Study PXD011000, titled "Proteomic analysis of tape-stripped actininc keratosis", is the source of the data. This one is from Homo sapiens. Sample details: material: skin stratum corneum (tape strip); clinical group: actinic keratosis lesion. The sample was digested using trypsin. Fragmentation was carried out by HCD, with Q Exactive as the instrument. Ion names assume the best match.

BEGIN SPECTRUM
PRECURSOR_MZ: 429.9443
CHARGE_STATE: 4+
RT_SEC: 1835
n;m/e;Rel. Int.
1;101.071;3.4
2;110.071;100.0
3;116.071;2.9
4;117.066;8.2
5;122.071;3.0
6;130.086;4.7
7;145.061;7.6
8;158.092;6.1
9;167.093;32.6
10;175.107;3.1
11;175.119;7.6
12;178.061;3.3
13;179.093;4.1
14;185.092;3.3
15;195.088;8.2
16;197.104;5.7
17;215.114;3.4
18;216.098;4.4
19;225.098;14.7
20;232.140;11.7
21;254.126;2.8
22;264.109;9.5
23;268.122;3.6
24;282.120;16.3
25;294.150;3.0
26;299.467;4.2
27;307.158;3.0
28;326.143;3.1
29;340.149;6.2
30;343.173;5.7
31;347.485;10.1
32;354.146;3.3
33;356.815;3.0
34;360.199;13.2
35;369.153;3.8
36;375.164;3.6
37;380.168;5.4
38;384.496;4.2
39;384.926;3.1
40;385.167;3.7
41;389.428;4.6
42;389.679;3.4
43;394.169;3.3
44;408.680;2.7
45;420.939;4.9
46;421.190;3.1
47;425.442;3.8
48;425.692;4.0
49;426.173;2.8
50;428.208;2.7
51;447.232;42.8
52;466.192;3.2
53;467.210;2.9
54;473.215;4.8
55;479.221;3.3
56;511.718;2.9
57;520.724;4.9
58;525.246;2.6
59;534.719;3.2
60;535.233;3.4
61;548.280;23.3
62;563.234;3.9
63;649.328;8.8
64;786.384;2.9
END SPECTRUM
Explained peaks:
175.12 y1
232.14 y2
360.20 y3
447.23 y4
548.28 y5
649.33 y6
786.38 y7
479.22 y13 3+
145.06 b2
282.12 b3
369.15 b4
426.17 b5
354.15 b7 2+
466.19 b9 2+
534.72 b10 2+
356.82 b10 3+
158.09 y1-NH3
215.11 y2-NH3
343.17 y3-NH3
428.21 y8-H2O 2+
264.11 b3-H2O
117.07 a2
254.13 a3
425.44 precursor-H2O 4+
425.69 precursor-NH3 4+
167.09 int(GH-CO)
195.09 int(GH)
197.10 int(HS-CO)
216.10 int(SQ)
225.10 int(HS)
101.07 imm Q
110.07 imm H
Ranked matches:
- SGHSGSH[Carbamidomethyl]HSHTTSQGR 50%
- SGHSGSHH[Carbamidomethyl]SHTTSQGR 20%
Localization is not certain.